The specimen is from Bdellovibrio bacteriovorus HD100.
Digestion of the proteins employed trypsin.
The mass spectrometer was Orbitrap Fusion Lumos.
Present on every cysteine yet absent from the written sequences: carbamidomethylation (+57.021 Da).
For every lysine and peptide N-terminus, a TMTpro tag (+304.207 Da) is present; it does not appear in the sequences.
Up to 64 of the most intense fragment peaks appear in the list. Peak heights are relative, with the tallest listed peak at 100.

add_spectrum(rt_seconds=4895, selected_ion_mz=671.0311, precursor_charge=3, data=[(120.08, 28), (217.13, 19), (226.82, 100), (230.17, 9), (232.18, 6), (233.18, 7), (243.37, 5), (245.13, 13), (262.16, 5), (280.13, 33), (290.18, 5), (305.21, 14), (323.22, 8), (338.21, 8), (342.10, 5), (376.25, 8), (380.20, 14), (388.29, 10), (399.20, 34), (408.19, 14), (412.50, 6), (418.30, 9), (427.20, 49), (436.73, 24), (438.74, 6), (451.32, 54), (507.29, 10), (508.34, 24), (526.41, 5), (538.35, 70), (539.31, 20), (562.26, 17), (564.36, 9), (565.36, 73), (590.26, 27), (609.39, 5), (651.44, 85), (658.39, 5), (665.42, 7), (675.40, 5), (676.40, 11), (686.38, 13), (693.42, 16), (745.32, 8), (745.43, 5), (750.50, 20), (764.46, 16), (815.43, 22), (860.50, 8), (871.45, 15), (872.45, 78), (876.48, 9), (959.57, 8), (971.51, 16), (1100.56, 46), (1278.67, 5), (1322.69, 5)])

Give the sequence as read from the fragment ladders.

The neutral mass calculated from the precursor m/z 671.0311 and charge 3+ is 2010.071 Da.

y series, read from the C-terminus, beginning at water plus a proton (19.018):
y1 451.32: +432.30 = K(+304.21)
y2 508.34: +57.02 = G
y3 565.36: +57.02 = G
y4 693.42: +128.06 = Q
y5 764.46: +71.04 = A
MH+ minus the last y ion: 1246.62 = a stretch of undetermined residues

b series, N-terminal end first, starting from the mass of a proton (1.007):
b2 539.31: +538.30 = a gap that may be A + Y, or F + S, or H + P, after taking off the terminal +304.21 (this step gives no order)
b3 686.38: +147.07 = F
b4 815.43: +129.05 = E
b5 872.45: +57.02 = G
b6 971.51: +99.06 = V
b7 1100.56: +129.05 = E

Joining the ladders at b 1100.56 and y 764.46: 147.07 = F

What the steps support is [538.30 Da]FEGVEFAQGGK; they leave the rest open.

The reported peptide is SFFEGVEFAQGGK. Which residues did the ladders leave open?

538.30 Da is (tmtpro)-SF, whose residues add up to 538.308.
Total: 2010.071 Da calculated, 2010.071 Da from the precursor.

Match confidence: 99%
Peak assignments: {"872.45": "b5", "565.36": "y3", "451.32": "y1", "1100.56": "b7", "120.08": "imm(F)", "508.34": "y2", "815.43": "b4", "539.31": "b2", "693.42": "y4", "764.46": "y5", "971.51": "b6", "305.21": "cleaved tag", "686.38": "b3", "676.40": "y4-NH3", "658.39": "a3"}